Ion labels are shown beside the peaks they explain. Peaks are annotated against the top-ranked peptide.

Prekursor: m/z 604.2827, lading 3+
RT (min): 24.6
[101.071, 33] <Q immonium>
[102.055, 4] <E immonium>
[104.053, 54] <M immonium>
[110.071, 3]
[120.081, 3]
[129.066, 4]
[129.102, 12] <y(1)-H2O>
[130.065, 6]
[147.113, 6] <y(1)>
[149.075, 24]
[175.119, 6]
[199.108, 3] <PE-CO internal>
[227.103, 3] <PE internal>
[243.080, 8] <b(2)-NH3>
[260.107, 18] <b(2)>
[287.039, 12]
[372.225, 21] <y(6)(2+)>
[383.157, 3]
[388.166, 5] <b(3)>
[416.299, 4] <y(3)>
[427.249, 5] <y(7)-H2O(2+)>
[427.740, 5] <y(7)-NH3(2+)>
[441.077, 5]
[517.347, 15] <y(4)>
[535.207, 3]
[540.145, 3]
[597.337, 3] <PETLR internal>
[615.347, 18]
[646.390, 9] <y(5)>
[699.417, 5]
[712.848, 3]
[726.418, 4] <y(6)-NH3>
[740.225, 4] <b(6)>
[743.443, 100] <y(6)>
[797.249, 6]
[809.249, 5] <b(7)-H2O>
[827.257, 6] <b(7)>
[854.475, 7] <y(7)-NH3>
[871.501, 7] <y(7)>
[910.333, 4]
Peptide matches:
1. MQQVEASLQPETLRK with an iron(III) ion in place of three protons (+52.911 Da) (unlocalised): 0.90

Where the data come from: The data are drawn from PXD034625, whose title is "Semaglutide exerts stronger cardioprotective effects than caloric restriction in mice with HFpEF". Species of origin: Mus musculus. Conditions of this sample: material: blood plasma. Peptides were produced with trypsin as the protease. Fragmentation | HCD.